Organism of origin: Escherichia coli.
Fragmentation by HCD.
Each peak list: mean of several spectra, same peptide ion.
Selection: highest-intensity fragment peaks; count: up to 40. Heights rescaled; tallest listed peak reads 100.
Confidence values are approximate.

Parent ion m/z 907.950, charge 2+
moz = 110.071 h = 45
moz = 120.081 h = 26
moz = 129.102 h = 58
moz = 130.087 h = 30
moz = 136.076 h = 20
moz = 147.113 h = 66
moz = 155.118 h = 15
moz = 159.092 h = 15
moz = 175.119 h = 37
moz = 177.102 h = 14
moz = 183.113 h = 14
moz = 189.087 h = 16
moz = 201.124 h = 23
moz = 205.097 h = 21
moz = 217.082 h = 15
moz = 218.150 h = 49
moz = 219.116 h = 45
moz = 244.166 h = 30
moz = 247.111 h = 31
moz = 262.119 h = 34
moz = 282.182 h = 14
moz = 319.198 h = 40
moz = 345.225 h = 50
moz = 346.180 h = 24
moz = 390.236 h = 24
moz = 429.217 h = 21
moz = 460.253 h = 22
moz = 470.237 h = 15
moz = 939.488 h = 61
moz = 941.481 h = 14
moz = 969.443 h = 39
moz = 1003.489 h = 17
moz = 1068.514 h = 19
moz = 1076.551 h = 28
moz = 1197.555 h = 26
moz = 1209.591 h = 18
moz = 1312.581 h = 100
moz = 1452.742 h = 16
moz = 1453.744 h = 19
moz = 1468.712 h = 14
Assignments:
- 129.10: y1-H2O
- 130.09: y1-NH3
- 147.11: y1
- 159.09: imm W
- 189.09: a2
- 201.12: y2-NH3
- 217.08: b2
- 218.15: y2
- 319.20: y3
- 390.24: y4
- 470.24: b4
- 969.44: b8
- 1068.51: b9
- 1197.56: b10
- 1312.58: b11
What it could be:
#1 DTPRPESWVEDIATAK (confidence 99%)
Modified residues: none; Elemental formula: C79H123N21O28; Calculated mass: 1813.8846 Da; Bond coverage: 10 of 15; Protein match: Periplasmic trehalase (treA, P13482); Position in protein: 274-289; Taxon: Escherichia coli; Order not shown by the fragments: D1-T2, P3-R4, P5-W8